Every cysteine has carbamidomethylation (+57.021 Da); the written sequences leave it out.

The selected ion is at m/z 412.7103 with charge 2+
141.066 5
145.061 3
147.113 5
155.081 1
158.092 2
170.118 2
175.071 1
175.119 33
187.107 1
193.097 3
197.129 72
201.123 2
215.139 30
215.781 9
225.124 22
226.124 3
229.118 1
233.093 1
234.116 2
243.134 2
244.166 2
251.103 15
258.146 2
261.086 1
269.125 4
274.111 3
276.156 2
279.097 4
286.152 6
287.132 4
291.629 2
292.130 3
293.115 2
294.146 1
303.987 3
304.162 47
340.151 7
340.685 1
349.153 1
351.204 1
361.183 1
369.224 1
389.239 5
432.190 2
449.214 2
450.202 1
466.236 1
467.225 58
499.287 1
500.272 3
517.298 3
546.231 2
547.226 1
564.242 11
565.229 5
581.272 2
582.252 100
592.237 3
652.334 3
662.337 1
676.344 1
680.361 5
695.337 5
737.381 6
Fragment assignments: y(6)+ = 737.381 | y(1)+ = 147.113 | y(5)+ = 680.361 | y(3)+ = 389.239 | y(4)+ = 517.298 | y(4)-NH3+ = 500.272 | b(2)+ = 145.061 | y(2)-H2O+ = 258.146 | y(2)+ = 276.156 | y(4)-H2O+ = 499.287 | y(5)++ = 340.685
Leading candidate: SGYQLEK (confidence 90%)
Modifications: none | Theoretical neutral mass: 823.4076 Da | Mass error: -1.9 ppm | Share of listed intensity explained: 7% | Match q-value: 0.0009 | From protein: CCA tRNA nucleotidyltransferase 1, mitochondrial (TRNT1, A0A3Q1MPE4) | Residues: 435-441

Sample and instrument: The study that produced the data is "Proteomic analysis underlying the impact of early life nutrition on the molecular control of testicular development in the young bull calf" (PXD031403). The sample analysed here came from Bos taurus. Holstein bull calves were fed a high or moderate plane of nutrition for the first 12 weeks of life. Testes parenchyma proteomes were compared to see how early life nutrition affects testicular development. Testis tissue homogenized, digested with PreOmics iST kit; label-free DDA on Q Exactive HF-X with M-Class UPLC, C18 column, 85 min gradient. The sample: material: testes parenchyma. The protein sample was treated with trypsin for digestion. MS/MS fragmentation: HCD.